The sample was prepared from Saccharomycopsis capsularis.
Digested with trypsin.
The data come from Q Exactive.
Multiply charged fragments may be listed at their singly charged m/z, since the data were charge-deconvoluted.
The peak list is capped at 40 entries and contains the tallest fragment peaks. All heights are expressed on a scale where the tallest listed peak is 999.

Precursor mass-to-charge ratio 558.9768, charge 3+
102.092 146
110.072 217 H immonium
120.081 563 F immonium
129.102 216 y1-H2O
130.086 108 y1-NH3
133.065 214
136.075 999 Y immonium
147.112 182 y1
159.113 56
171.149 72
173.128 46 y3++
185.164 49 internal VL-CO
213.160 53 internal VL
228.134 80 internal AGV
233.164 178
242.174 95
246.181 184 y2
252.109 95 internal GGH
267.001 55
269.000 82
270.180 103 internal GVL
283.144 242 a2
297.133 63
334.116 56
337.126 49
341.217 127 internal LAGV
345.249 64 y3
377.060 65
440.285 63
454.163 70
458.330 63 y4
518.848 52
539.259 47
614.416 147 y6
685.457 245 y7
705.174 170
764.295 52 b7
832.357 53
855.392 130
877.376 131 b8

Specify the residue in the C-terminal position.
K (lysine).

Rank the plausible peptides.
  YFGGHSDLLAGVLVVK 99%